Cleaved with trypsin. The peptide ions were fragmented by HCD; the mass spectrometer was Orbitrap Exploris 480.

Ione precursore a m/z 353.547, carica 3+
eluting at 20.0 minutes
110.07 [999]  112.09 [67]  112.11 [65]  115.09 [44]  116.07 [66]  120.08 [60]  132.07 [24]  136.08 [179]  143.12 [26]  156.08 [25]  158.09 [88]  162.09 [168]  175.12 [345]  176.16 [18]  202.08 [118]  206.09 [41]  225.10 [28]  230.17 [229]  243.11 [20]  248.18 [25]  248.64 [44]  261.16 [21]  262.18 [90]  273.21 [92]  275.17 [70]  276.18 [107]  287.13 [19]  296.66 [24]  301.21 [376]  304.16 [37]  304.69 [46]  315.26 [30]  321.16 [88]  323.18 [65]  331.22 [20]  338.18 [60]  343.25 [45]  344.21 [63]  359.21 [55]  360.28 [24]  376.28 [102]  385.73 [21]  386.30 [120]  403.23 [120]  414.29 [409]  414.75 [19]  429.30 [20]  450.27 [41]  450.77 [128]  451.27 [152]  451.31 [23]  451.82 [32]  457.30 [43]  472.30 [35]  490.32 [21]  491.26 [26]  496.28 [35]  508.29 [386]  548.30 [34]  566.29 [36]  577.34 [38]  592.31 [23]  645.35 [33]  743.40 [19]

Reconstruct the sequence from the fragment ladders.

The precursor appears at m/z 353.547 with charge 3+; its neutral mass is 1057.619 Da.

The y series is read from the C-terminus and starts from water plus a proton (19.018):
y1 175.12: +156.10 = R
y2 338.18: +163.06 = Y
y3 451.27: +113.09 = L/I
y4 508.29: +57.02 = G
y5 645.35: +137.06 = H
Remaining mass between the last y ion and MH+: 413.28 = possibly A + L/I, after taking off the terminal +229.16

We read the b series from the N-terminus, starting from a proton (1.007):
b1 301.21: +300.20 = A with the terminal +229.16
b2 414.29: +113.08 = L/I

Answer: the peptide is (+229.16)-ALHGLYR, with calculated mass 1057.624 Da. The masses do not tell L from I, so that choice is not read from the ladders.

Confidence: 0.98
Explained peaks: [(175.12, "y1"), (338.18, "y2"), (451.27, "y3"), (508.29, "y4"), (645.35, "y5"), (323.18, "y5^2"), (301.21, "b1"), (414.29, "b2"), (276.18, "b3^2"), (304.69, "b4^2"), (158.09, "y1-NH3"), (321.16, "y2-NH3"), (491.26, "y4-NH3"), (273.21, "a1"), (386.30, "a2"), (110.07, "imm(H)"), (112.09, "imm(R-NH3)"), (136.08, "imm(Y)"), (230.17, "intact tag")]